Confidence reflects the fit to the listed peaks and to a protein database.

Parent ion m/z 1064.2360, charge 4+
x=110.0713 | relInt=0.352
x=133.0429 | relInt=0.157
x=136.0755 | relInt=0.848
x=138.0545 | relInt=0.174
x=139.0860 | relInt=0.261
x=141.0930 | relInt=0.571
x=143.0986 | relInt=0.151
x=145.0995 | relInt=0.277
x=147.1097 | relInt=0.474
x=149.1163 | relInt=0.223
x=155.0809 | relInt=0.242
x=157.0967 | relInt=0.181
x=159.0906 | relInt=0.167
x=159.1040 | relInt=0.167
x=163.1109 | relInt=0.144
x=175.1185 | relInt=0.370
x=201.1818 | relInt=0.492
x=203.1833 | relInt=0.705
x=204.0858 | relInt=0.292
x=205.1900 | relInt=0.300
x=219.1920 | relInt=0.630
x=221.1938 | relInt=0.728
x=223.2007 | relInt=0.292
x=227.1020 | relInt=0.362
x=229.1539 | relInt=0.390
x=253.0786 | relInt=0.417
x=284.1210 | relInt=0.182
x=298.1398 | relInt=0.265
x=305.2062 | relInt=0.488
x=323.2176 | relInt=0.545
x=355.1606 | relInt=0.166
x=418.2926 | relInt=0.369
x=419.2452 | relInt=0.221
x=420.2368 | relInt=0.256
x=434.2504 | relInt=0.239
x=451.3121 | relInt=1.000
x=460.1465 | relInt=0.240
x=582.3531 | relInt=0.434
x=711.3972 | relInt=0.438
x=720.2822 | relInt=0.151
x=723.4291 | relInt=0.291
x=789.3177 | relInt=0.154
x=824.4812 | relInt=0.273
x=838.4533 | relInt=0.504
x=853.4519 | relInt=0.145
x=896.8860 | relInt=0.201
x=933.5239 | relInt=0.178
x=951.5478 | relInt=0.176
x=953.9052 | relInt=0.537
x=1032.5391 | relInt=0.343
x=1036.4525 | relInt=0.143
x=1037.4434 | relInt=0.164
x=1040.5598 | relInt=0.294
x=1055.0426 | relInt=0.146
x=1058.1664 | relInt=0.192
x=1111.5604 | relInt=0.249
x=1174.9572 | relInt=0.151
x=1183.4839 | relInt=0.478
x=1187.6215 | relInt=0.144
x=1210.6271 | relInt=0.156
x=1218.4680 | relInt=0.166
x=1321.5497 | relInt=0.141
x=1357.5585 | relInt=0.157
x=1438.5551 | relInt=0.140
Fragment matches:
| m/z | ion |
|---|---|
| 110.0713 | H immonium |
| 133.0429 | C(cam) immonium |
| 136.0755 | Y immonium |
| 159.0906 | W immonium |
| 284.1210 | int(GPE) |
| 298.1398 | int(PEA) |
| 355.1606 | int(AGPE) |
| 451.3121 | y1 |
| 460.1465 | int(PC(cam)SD) |
| 582.3531 | y2 |
| 711.3972 | y3 |
| 789.3177 | b18 3+ |
| 824.4812 | y4 |
| 896.8860 | b13 2+ |
| 953.9052 | b14 2+ |
| 1040.5598 | y6 |
| 1174.9572 | b18-NH3 2+ |
| 1183.4839 | b18 2+ |
| 1187.6215 | y7 |
| 1321.5497 | b20 2+ |
Putative peptide: (itraq8)-NWGHHWNEN(-nh3)GASDNPC(cam)SDIYAGPEAFSEIEMK(itraq8)
Confidence: very weak
Alternative assignments: (itraq8)-NWGHHWN(-nh3)ENGASDNPC(cam)SDIYAGPEAFSEIEMK(itraq8) (very weak)
These differ only in where the modification sits.

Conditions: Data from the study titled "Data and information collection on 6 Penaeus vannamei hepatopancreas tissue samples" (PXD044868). The sample was prepared from Penaeus vannamei. Sample details: material: hepatopancreas; treatment: white spot syndrome virus infection; time: 12 h post infection. Peptides were generated by digestion with trypsin. Run on Q Exactive HF.